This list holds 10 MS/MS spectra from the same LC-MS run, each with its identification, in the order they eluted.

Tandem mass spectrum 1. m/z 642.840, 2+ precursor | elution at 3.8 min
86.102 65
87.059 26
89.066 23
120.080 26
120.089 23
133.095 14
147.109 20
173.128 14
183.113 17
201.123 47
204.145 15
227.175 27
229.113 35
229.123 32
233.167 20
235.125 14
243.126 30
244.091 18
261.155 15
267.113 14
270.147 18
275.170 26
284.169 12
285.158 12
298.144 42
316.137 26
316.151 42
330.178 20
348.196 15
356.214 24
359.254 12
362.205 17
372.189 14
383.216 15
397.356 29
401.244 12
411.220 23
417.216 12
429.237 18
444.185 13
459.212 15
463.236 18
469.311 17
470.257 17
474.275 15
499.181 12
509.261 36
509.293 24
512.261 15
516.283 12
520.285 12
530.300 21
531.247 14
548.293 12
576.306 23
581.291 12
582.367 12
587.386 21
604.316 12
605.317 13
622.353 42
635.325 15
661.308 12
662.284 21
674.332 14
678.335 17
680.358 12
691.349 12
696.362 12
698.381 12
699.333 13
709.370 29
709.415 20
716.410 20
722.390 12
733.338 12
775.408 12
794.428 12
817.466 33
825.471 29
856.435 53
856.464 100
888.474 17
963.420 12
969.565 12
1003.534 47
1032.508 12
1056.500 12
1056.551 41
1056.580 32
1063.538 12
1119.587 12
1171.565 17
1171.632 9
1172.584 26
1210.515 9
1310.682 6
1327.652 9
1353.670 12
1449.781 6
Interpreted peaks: y3 275.17; y4 362.21; y6 622.35; y8 856.46; y10 1056.58; b2 229.12; b3 316.15; b4 429.24; b5 576.31; y10-NH3²⁺ 520.29; b3-H2O 298.14; b4-H2O 411.22; b10-H2O 1063.54; a2 201.12; a4 401.24; internal-SLF 348.20; Imm-F 120.08
Rank 1: LDSLFSLFSAGK [probable]; IDSLFSLFSAGK [outside chance]
I/L variants: identical fragment masses.

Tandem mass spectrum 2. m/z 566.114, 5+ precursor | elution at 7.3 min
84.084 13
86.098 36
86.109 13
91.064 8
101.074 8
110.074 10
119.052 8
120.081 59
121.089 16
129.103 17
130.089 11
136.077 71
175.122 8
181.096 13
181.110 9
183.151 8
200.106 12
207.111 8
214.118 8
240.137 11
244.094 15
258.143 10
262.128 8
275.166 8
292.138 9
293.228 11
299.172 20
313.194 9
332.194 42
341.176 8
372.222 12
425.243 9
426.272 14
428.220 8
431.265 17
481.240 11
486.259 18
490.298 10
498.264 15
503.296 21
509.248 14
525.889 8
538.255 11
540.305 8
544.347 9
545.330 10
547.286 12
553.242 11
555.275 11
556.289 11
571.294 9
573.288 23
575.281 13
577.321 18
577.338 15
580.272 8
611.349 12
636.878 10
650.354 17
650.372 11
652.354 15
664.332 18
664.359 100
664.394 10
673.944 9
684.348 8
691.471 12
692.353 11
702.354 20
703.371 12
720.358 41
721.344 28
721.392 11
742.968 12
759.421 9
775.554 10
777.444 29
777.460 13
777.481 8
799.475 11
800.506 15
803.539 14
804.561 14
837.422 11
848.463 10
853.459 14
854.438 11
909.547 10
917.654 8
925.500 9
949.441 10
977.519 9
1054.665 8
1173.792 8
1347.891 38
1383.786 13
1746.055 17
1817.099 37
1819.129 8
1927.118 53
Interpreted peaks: y4 332.19; y5 431.27; y6 544.35; y13²⁺ 673.94; b2 258.14; b4 486.26; b5 573.29; b6 720.36; y1-H2O 129.10; y18-NH3 1927.12; b2-H2O 240.14; b5-H2O 555.28; b6-H2O 702.35; internal-VGG 214.12; Imm-L/I 86.10; Imm-H 110.07; Imm-F 120.08; Imm-Y 136.08
Rank 1: KEIDSFYQAFNHPLRPLLLIVGGAK [probable]

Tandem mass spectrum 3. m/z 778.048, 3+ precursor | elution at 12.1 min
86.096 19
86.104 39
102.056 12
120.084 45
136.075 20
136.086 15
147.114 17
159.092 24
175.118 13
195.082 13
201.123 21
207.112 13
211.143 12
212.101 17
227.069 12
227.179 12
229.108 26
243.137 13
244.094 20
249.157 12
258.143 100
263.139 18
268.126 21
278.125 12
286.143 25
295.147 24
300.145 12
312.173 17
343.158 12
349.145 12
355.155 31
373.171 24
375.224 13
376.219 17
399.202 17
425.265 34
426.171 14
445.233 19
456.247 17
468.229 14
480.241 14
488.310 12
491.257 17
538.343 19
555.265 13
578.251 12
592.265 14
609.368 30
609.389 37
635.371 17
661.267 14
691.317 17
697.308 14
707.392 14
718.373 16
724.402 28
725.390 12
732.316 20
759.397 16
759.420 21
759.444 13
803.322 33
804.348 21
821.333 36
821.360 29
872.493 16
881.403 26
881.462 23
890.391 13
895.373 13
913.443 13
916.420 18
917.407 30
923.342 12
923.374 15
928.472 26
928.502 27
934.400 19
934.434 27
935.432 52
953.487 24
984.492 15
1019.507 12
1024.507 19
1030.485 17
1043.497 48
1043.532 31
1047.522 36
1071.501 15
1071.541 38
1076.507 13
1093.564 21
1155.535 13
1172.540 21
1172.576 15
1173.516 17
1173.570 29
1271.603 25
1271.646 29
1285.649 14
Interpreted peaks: y1 175.12; y2 312.17; y3 425.27; y4 538.34; y5 609.39; y6 724.40; y8 928.50; y9 1043.53; y10 1172.58; y11 1285.65; b2 244.09; b8 821.36; b9 934.43; b10 1047.52; y2-NH3 295.15; y6-NH3 707.39; y8-NH3²⁺ 456.25; y10-NH3 1155.54; y20-NH3²⁺ 1093.56; b2-NH3 227.07; b6-H2O 661.27; b7-H2O 732.32; b9-H2O 916.42; b9-NH3 917.41; b10-NH3 1030.49; b12-H2O 1271.65; a1 102.06; Imm-L/I 86.10; Imm-F 120.08
Rank 1: ENPNHSAAILLEDGFDALLHR [probable]

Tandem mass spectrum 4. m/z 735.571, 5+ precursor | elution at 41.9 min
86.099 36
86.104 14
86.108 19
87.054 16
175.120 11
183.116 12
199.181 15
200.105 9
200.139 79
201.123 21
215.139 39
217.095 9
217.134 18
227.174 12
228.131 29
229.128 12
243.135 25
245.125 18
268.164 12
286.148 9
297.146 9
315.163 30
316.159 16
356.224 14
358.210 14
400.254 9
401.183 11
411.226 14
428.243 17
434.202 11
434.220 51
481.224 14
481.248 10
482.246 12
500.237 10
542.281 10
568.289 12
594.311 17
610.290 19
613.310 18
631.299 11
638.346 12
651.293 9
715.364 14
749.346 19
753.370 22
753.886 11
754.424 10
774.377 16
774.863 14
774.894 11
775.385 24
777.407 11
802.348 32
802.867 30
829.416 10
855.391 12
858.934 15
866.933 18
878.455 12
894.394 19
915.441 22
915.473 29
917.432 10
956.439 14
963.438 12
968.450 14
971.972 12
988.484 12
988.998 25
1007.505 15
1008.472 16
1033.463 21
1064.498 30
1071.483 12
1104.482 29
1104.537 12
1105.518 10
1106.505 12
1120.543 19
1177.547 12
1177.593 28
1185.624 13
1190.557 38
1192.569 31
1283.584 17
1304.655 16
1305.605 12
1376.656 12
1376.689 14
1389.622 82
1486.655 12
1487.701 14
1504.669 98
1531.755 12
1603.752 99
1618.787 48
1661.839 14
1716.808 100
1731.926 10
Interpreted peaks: y1 175.12; y3 434.22; y6 749.35; y9 1104.48; y11 1389.62; y12 1504.67; y13 1603.75; y14 1716.81; y15²⁺ 915.44; y26²⁺ 1531.76; b2 243.14; b13 1376.69; b14²⁺ 753.37; b15 1618.79; b16 1731.93; y2-NH3 286.15; y12-H2O 1486.66; b5-H2O 481.25; b14-H2O 1487.70; a2 215.14; Imm-L/I 86.10
Rank 1: ELAQGITSNHPEVELIILLVDERPEEVTDMQR [probable]

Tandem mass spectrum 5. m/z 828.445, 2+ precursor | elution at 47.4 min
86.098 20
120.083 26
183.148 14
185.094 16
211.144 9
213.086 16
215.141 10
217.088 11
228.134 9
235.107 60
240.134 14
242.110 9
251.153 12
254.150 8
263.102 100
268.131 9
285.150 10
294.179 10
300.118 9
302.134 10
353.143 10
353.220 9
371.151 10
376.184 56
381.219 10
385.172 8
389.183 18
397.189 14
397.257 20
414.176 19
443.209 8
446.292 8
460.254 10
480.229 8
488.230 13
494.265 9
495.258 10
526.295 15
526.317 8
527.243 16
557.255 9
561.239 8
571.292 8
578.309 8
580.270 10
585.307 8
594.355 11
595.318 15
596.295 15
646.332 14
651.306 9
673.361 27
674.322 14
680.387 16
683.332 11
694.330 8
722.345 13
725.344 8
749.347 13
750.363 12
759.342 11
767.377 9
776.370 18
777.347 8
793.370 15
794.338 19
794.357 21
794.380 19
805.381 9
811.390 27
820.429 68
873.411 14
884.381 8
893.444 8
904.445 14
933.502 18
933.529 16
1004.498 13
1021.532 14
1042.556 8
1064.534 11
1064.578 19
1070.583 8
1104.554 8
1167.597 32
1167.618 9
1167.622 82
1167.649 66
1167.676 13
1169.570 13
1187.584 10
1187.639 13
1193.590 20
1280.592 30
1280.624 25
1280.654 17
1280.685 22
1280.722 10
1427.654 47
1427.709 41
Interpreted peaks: y4 446.29; y6 680.39; y10 1070.58; y11 1167.65; y12 1280.72; b2 263.10; b3 376.18; b6 673.36; b7 820.43; a2 235.11; internal-PSFG 389.18; Imm-L/I 86.10; Imm-F 120.08
Rank 1: DFILPSFGVYASLVK [secure]

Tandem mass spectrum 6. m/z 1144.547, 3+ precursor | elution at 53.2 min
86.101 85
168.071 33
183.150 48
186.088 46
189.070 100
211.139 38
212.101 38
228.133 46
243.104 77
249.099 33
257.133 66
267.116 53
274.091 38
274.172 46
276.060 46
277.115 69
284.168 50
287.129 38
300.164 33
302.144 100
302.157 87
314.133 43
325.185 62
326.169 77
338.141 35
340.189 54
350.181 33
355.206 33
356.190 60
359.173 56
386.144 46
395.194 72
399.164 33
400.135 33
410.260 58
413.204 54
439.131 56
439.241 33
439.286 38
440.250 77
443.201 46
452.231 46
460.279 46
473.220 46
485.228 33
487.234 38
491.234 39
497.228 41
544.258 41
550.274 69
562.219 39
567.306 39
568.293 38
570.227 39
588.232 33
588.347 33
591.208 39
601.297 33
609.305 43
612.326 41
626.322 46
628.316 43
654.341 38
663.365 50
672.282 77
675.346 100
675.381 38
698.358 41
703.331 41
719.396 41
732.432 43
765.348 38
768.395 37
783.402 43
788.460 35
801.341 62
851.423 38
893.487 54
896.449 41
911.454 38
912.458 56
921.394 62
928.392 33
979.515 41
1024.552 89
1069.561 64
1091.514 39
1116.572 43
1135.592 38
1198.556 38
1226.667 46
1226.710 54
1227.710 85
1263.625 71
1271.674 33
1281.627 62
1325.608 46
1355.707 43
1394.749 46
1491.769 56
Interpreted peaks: y2 284.17; y4 550.27; y5 663.37; y8 1024.55; y11 1394.75; b2 189.07; b3 302.16; y9-NH3 1135.59; y9-NH3²⁺ 568.29; y10-H2O 1263.63; y12-NH3 1491.77; b7-NH3 654.34
Rank 1: GMILGQALDC[+57.0215]YFENTPLNLEQLTFLHEHK [probable]

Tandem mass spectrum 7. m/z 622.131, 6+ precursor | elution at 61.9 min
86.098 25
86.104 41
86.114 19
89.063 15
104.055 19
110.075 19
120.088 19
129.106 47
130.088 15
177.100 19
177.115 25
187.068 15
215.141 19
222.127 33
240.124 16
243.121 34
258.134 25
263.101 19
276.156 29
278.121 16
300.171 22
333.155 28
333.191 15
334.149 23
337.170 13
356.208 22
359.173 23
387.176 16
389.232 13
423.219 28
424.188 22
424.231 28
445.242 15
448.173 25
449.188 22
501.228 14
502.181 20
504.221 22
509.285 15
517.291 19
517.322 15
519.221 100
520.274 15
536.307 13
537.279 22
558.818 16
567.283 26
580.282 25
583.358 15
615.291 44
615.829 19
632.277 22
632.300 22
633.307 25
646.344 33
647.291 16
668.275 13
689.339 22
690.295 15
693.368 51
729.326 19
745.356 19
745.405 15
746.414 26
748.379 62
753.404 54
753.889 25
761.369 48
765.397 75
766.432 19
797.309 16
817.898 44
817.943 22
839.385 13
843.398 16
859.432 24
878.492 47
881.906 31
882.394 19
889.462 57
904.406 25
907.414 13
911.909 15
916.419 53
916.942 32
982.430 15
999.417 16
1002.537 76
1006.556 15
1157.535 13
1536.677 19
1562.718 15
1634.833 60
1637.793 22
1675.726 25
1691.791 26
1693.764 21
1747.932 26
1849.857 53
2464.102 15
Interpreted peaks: y2 276.16; y3 389.23; y5 517.29; y6 646.34; y7 761.37; y8 889.46; y8²⁺ 445.24; y9 1002.54; y11²⁺ 615.83; y14²⁺ 753.40; y15 1634.83; y16 1747.93; y23³⁺ 859.43; b6 580.28; b7 693.37; b15 1562.72; b16 1691.79; b17²⁺ 881.91; b18 1849.86; y1-NH3 130.09; y4-NH3²⁺ 222.13; b18-H2O²⁺ 916.42; b19-NH3²⁺ 982.43; Imm-L/I 86.10; Imm-M 104.06
Rank 1: GVSAHQITTGEAC[+57.0215]HLEASMIEGAFDLLKDEGALEK [secure]

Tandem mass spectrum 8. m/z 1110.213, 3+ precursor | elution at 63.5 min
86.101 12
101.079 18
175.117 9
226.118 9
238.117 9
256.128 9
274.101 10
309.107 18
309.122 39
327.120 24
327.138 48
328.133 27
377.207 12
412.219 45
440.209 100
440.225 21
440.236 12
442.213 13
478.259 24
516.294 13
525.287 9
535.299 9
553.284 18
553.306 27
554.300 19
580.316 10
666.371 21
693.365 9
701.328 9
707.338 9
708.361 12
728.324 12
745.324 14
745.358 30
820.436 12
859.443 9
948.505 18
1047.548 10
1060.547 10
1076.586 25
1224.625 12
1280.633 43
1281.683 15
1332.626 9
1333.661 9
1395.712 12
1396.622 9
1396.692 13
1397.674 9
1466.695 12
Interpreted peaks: y1 175.12; y3 377.21; y4 478.26; y7 820.44; y8 948.51; y9 1076.59; y11 1280.63; y12 1395.71; y13 1466.70; b3 327.12; b4 440.21; b5 553.31; b6 666.37; b3-H2O 309.12; internal-PAS-H2O 238.12; internal-PAS 256.13
Rank 1: [-17.0265]-QSQIILPASLFNDPQLNADGFQQLQTTTTR [probable]

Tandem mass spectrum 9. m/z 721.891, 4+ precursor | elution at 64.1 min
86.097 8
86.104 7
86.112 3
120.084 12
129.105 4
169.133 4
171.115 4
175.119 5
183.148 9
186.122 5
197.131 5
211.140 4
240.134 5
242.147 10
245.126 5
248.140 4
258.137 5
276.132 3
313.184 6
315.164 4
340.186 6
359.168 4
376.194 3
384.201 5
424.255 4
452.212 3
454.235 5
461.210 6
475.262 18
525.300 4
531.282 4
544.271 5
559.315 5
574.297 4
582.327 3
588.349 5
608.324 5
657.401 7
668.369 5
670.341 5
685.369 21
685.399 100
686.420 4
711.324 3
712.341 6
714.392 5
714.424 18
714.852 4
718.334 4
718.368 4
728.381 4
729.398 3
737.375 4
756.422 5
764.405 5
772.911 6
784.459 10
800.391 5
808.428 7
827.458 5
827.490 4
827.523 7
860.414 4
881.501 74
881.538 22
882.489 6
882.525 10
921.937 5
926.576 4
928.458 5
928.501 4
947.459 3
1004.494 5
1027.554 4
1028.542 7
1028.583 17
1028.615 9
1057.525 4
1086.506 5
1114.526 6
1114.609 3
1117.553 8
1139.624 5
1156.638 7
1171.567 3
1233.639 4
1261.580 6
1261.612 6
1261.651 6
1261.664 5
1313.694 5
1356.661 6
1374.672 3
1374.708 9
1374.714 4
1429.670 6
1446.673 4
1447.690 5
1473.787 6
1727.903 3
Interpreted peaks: y1 175.12; y3 376.19; y4 475.26; y5 588.35; y6 685.40; y7 784.46; y9 1028.58; y10 1156.64; b4 315.16; b8 718.37; b10 928.50; b11 1057.53; b13 1261.61; b14 1374.71; b15 1473.79; b16²⁺ 772.91; b17²⁺ 808.43; y2-NH3 245.13; y3-NH3 359.17; y6-NH3 668.37; y10-NH3 1139.62; b3-H2O 240.13; b15-H2O²⁺ 728.38; b16-NH3²⁺ 764.41; internal-PIE 340.19; internal-PIVN 424.26; Imm-L/I 86.10
Rank 1: GSIGSMGKPIEGFLVAAIQFPVPIVNSR [secure]

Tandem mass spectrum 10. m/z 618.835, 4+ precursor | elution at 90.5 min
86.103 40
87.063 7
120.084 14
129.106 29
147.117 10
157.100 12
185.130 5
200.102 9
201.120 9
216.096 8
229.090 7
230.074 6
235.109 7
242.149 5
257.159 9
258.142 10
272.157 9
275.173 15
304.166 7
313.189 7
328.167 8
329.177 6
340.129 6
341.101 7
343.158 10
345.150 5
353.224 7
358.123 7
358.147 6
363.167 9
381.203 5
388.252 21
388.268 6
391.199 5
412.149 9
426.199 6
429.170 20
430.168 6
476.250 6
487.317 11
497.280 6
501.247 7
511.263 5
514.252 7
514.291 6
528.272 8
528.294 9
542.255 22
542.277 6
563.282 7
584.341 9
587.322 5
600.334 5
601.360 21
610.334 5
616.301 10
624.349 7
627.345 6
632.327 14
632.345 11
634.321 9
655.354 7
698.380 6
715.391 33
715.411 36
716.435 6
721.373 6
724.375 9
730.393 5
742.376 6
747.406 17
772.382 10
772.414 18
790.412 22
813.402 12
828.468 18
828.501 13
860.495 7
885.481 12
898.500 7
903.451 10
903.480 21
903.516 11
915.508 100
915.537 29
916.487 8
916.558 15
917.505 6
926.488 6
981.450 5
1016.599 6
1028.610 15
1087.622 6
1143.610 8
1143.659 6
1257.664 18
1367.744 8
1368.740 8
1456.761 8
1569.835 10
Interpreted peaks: y2 275.17; y3 388.25; y4 487.32; y5 601.36; y6 715.41; y7 828.50; y8 915.54; y9 1028.61; y10 1143.66; y11 1257.66; y13 1456.76; y14 1569.84; b2 157.10; b3 304.17; b4 391.20; b6 632.35; b8 790.41; b9 903.48; b11 1087.62; y2-H2O 257.16; y2-NH3 258.14; y5-NH3 584.34; y6-NH3 698.38; y8-NH3 898.50; y12-H2O 1367.74; b5-H2O 501.25; b8-H2O 772.41; b9-H2O 885.48; internal-LAQ 313.19; internal-FSQ 363.17; internal-FSQI 476.25; y12-H2O isotope 1368.74
Rank 1: GVFSQISAILAQNDISLNNVLQK [secure]

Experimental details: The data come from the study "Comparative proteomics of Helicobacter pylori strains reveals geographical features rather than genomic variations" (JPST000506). Experimental condition: organism: Helicobacter pylori. The protease used was trypsin.